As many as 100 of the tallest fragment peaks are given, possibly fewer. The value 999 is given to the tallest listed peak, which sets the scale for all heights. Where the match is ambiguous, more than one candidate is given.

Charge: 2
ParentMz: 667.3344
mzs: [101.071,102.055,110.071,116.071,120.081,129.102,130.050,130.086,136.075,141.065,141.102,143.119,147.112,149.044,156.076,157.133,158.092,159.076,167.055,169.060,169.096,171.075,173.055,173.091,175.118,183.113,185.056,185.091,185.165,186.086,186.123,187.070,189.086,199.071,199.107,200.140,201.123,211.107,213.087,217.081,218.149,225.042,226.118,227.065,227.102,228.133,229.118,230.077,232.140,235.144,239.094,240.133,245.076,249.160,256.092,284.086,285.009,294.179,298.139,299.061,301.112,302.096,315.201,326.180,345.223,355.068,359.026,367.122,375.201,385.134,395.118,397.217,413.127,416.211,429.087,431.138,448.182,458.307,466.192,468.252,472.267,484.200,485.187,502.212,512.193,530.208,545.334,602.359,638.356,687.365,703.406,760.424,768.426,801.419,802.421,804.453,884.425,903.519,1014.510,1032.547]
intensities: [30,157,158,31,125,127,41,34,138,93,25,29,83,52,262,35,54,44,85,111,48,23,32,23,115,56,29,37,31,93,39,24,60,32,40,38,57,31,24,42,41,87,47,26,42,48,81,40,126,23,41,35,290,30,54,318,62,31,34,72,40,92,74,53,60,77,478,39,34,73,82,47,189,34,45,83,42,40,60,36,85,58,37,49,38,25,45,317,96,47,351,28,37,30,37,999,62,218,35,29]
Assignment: EGDEVTTGSILGR - almost certain, 99%
PTMs: none
Elemental formula: C54H92N16O23
Theoretical neutral mass: 1332.6521 Da
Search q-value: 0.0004
Order taken from the database: E1-G2
Fragment assignments: 102.06 = a1; 158.09 = y1-NH3; 159.08 = a2; 169.06 = b2-H2O; 173.06 = int(GD); 175.12 = y1; 183.11 = int(VT-H2O); 187.07 = b2; 201.12 = int(VT); 211.11 = int(EV-H2O); 217.08 = int(DE-CO); 227.07 = int(DE-H2O); 229.12 = int(EV); 232.14 = y2; 245.08 = int(DE); 284.09 = b3-H2O; 302.10 = b3; 345.22 = y3; 413.13 = b4-H2O; 431.14 = b4; 458.31 = y4; 502.21 = a5; 512.19 = b5-H2O; 530.21 = b5; 545.33 = y5; 602.36 = y6; 703.41 = y7; 804.45 = y8; 903.52 = y9

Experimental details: Peptides were produced with trypsin as the protease. The measurements were made on Q Exactive. The peak lists were processed by MaxQuant, which moves fragments of known charge to their 1+ m/z.